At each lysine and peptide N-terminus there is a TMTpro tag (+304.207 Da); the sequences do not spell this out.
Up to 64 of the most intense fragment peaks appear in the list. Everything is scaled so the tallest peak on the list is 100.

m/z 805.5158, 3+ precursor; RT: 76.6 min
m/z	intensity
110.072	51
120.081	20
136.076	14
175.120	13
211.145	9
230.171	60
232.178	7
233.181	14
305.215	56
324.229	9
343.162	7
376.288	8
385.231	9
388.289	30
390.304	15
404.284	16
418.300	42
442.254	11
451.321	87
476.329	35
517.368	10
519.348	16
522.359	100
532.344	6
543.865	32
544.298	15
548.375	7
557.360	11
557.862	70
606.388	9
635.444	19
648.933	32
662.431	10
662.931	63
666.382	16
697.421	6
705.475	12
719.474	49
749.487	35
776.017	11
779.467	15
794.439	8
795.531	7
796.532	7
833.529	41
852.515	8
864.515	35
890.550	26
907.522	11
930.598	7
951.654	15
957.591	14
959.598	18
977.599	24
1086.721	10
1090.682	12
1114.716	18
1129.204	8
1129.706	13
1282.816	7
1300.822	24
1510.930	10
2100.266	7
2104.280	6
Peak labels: y1+ at 451.321, y2+ at 522.359, y3+ at 635.444, y4+ at 749.487, y5+ at 864.515, y6+ at 977.599, y7+ at 1090.682, y9+ at 1300.822, b1+ at 418.300, b2+ at 519.348, b3+ at 951.654, b3++ at 476.329, b4+ at 1114.716, b4++ at 557.862, b5++ at 606.388, b6++ at 662.931, b7++ at 719.474, b8++ at 776.017, b9++ at 833.529, b10++ at 890.550, y6-H2O+ at 959.598, y9-H2O+ at 1282.816, a1+ at 390.304, a4+ at 1086.721, internal PL at 211.145, internal PLL at 324.229, internal LDN at 343.162, internal PLLLDN at 666.382, internal TKY at 697.421, Imm-Y at 136.076, tag ion at 305.215
Top candidate: LTKYPLLLDNIAK (prob. 0.99)
Modified residues: only the fixed ones
Monoisotopic mass: 2413.5130 Da
Explained intensity: 64%
Protein: Rho guanine nucleotide exchange factor 12 (Arhgef12, Q8R4H2)
Position in protein: 937-949
Neutral mass: 2413.526 Da
Residues whose order the peaks leave open: none

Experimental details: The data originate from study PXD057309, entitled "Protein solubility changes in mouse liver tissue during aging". Organism of origin: Mus musculus. Digestion protease: trypsin. Run on Orbitrap Exploris 480, fragmented with HCD.